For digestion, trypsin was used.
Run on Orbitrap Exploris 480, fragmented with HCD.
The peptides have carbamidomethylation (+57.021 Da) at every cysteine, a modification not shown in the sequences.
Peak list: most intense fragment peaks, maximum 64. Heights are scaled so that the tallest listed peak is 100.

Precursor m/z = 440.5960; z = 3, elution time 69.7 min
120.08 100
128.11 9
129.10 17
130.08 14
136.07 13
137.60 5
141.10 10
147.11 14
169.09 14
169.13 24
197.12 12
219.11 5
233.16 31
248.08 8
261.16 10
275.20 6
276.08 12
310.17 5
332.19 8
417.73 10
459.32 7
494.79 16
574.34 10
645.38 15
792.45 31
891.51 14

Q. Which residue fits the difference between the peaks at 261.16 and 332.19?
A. The gap amounts to 71.03; the matching residue is alanine (A) at residue mass 71.04.

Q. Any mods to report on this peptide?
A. No modifications to list.

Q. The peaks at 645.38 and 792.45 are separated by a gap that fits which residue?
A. A gap of 147.07 fits phenylalanine (F), residue mass 147.07.

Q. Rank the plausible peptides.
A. {"FIAPVFADLAKK": "99%"}

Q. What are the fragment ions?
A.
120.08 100 immonium F
128.11 9 n/a
129.10 17 y1-H2O
130.08 14 y1-NH3
136.07 13 n/a
137.60 5 n/a
141.10 10 internal AP-CO
147.11 14 y1
169.09 14 internal AP
169.13 24 internal PV-CO
197.12 12 internal PV
219.11 5 internal FA
233.16 31 a2
248.08 8 n/a
261.16 10 b2
275.20 6 y2
276.08 12 n/a
310.17 5 n/a
332.19 8 b3
417.73 10 n/a
459.32 7 y4
494.79 16 y9 2+
574.34 10 y5
645.38 15 y6
792.45 31 y7
891.51 14 y8